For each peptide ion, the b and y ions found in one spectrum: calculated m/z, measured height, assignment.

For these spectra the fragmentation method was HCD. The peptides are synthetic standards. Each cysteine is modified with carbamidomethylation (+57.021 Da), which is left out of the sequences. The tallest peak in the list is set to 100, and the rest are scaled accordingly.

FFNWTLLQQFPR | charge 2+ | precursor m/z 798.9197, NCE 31
pico m/z 175.119, int. 64 y1
pico m/z 272.172, int. 80 y2
pico m/z 295.144, int. 30 b2
pico m/z 409.187, int. 36 b3
pico m/z 547.299, int. 51 y4
pico m/z 675.357, int. 41 y5
pico m/z 788.441, int. 69 y6
pico m/z 901.525, int. 72 y7
pico m/z 1002.573, int. 100 y8
pico m/z 1188.652, int. 74 y9
pico m/z 1302.695, int. 47 y10

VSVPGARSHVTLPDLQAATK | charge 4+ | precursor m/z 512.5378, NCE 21
pico m/z 147.113, int. 4 y1
pico m/z 187.108, int. 31 b2
pico m/z 259.650, int. 3 y5(2+)
pico m/z 286.176, int. 11 b3
pico m/z 319.198, int. 4 y3
pico m/z 390.235, int. 22 y4
pico m/z 402.231, int. 5 b12(3+)
pico m/z 422.232, int. 45 y8(2+)
pico m/z 446.243, int. 5 b9(2+)
pico m/z 472.925, int. 5 b14(3+)
pico m/z 478.774, int. 5 y9(2+)
pico m/z 495.778, int. 5 b10(2+)
pico m/z 510.619, int. 8 b15(3+)
pico m/z 518.293, int. 22 y5
pico m/z 546.301, int. 11 b11(2+)
pico m/z 553.306, int. 6 b16(3+)
pico m/z 587.992, int. 56 y17(3+)
pico m/z 602.844, int. 16 b12(2+)
pico m/z 621.015, int. 100 y18(3+)
pico m/z 708.883, int. 32 b14(2+)
pico m/z 765.425, int. 12 b15(2+)
pico m/z 843.457, int. 25 y8

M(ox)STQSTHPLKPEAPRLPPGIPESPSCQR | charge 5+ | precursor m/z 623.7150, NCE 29
pico m/z 175.119, int. 4 y1
pico m/z 235.075, int. 10 b2
pico m/z 303.178, int. 1 y2
pico m/z 324.150, int. 34 y5(2+)
pico m/z 336.122, int. 1 b3
pico m/z 367.666, int. 12 y6(2+)
pico m/z 395.163, int. 1 b7(2+)
pico m/z 463.208, int. 5 y3
pico m/z 464.181, int. 1 b4
pico m/z 480.714, int. 100 y8(2+)
pico m/z 550.240, int. 15 y4
pico m/z 564.279, int. 3 b10(2+)
pico m/z 612.806, int. 2 b11(2+)
pico m/z 614.293, int. 1 y11(2+)
pico m/z 629.996, int. 2 b17(3+)
pico m/z 647.293, int. 60 y5
pico m/z 663.339, int. 2 y18(3+)
pico m/z 677.327, int. 2 b12(2+)
pico m/z 681.354, int. 34 b19(3+)
pico m/z 719.049, int. 30 b20(3+)
pico m/z 734.325, int. 50 y6
pico m/z 789.320, int. 4 b7
pico m/z 845.938, int. 3 y15(2+)
pico m/z 863.368, int. 17 y7
pico m/z 895.965, int. 3 b16(2+)
pico m/z 960.420, int. 24 y8
pico m/z 1021.528, int. 32 b19(2+)
pico m/z 1078.070, int. 6 b20(2+)
pico m/z 1127.551, int. 3 b10

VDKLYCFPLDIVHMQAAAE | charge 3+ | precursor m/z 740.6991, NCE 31
pico m/z 148.060, int. 100 y1
pico m/z 215.103, int. 3 b2
pico m/z 219.098, int. 61 y2
pico m/z 290.135, int. 2 y3
pico m/z 310.176, int. 1 b5(2+)
pico m/z 343.198, int. 7 b3
pico m/z 361.172, int. 1 y4
pico m/z 390.191, int. 1 b6(2+)
pico m/z 456.282, int. 18 b4
pico m/z 463.726, int. 2 b7(2+)
pico m/z 512.252, int. 1 b8(2+)
pico m/z 619.345, int. 10 b5
pico m/z 626.308, int. 2 b10(2+)
pico m/z 682.850, int. 1 b11(2+)
pico m/z 732.384, int. 1 b12(2+)
pico m/z 757.330, int. 2 y7
pico m/z 779.376, int. 10 b6
pico m/z 800.913, int. 9 b13(2+)
pico m/z 856.398, int. 2 y8
pico m/z 866.433, int. 7 b14(2+)
pico m/z 926.444, int. 15 b7
pico m/z 930.463, int. 12 b15(2+)
pico m/z 965.981, int. 16 b16(2+)
pico m/z 1001.500, int. 8 b17(2+)
pico m/z 1037.018, int. 3 b18(2+)
pico m/z 1084.509, int. 3 y10
pico m/z 1136.581, int. 1 b9
pico m/z 1197.593, int. 1 y11
pico m/z 1251.608, int. 4 b10
pico m/z 1294.646, int. 2 y12
pico m/z 1364.692, int. 2 b11
pico m/z 1463.760, int. 4 b12
pico m/z 1600.819, int. 2 b13

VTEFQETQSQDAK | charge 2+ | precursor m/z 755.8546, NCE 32
pico m/z 147.113, int. 21 y1
pico m/z 201.123, int. 49 b2
pico m/z 218.150, int. 35 y2
pico m/z 330.166, int. 33 b3
pico m/z 333.177, int. 22 y3
pico m/z 461.235, int. 19 y4
pico m/z 548.267, int. 82 y5
pico m/z 676.326, int. 27 y6
pico m/z 777.374, int. 87 y7
pico m/z 906.416, int. 100 y8
pico m/z 1034.475, int. 60 y9
pico m/z 1181.543, int. 64 y10
pico m/z 1310.586, int. 26 y11

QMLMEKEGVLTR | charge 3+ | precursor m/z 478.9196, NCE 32
pico m/z 175.119, int. 23 y1
pico m/z 195.129, int. 1 y3(2+)
pico m/z 260.106, int. 7 b2
pico m/z 276.167, int. 29 y2
pico m/z 373.190, int. 5 b3
pico m/z 389.251, int. 66 y3
pico m/z 401.743, int. 32 y7(2+)
pico m/z 466.264, int. 19 y8(2+)
pico m/z 488.319, int. 16 y4
pico m/z 531.784, int. 49 y9(2+)
pico m/z 545.341, int. 100 y5
pico m/z 588.326, int. 36 y10(2+)
pico m/z 653.846, int. 7 y11(2+)
pico m/z 674.383, int. 83 y6
pico m/z 802.478, int. 21 y7
pico m/z 931.521, int. 16 y8
pico m/z 1062.561, int. 4 y9

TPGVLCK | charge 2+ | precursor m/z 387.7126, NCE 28
pico m/z 147.113, int. 9 y1
pico m/z 199.108, int. 8 b2
pico m/z 256.129, int. 2 b3
pico m/z 307.143, int. 9 y2
pico m/z 337.189, int. 100 y6(2+)
pico m/z 420.228, int. 10 y3
pico m/z 519.296, int. 6 y4
pico m/z 576.317, int. 34 y5
pico m/z 673.370, int. 14 y6

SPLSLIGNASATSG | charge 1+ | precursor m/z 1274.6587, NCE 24
pico m/z 611.376, int. 100 b6
pico m/z 664.290, int. 54 y8
pico m/z 777.374, int. 46 y9
pico m/z 853.478, int. 80 b9
pico m/z 1011.547, int. 37 b11
pico m/z 1112.595, int. 58 b12
pico m/z 1199.627, int. 44 b13

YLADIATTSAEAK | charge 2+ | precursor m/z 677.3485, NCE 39
pico m/z 147.113, int. 24 y1
pico m/z 218.150, int. 40 y2
pico m/z 277.155, int. 100 b2
pico m/z 347.193, int. 19 y3
pico m/z 348.192, int. 16 b3
pico m/z 418.230, int. 26 y4
pico m/z 463.219, int. 24 b4
pico m/z 505.262, int. 34 y5
pico m/z 576.303, int. 1 b5
pico m/z 606.309, int. 29 y6
pico m/z 647.340, int. 1 b6
pico m/z 707.357, int. 31 y7
pico m/z 778.394, int. 41 y8
pico m/z 891.478, int. 12 y9
pico m/z 1006.505, int. 12 y10
pico m/z 1007.504, int. 3 b10
pico m/z 1077.542, int. 24 y11
pico m/z 1190.626, int. 3 y12